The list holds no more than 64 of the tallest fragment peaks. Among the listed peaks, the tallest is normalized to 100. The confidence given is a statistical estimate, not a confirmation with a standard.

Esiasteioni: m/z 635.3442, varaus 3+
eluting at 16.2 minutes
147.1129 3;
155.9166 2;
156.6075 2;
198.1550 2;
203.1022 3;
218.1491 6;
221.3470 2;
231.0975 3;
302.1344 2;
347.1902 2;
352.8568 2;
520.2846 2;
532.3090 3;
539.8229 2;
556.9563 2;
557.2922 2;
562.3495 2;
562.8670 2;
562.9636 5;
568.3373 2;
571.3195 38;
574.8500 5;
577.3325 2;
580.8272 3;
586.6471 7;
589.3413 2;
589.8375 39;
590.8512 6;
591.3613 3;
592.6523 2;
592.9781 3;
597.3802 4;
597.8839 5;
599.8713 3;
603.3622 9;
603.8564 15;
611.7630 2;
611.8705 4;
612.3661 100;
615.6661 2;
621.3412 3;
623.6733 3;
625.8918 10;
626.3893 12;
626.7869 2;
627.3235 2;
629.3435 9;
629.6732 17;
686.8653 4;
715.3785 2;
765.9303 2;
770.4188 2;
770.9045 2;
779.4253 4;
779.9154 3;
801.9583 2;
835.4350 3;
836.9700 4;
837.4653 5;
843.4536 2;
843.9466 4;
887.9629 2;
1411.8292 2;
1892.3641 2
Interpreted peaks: 147.11 = y1, 218.15 = y2, 347.19 = y3, 532.31 = y5, 629.34 = b11++, 629.67 = parent-NH3+++, 686.87 = b12++, 715.38 = b13++, 770.42 = b14-H2O++, 770.90 = b14-NH3++, 779.43 = b14++, 835.44 = b15-NH3++, 843.95 = b15++
Rank 1: RRPRPPNAPSQDGKEAK 90%
Theoretical neutral mass: 1903.0136 Da
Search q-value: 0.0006
Protein match: Y-box-binding protein 3 (YBX3, P16989)
Location: 337-353
Organism: Homo sapiens
Residues the ladder does not order: R1-Q11

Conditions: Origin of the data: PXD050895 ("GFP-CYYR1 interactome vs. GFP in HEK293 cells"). Sample origin: Homo sapiens. Cleaved with trypsin. Instrument = Q Exactive HF-X; fragmentation = HCD.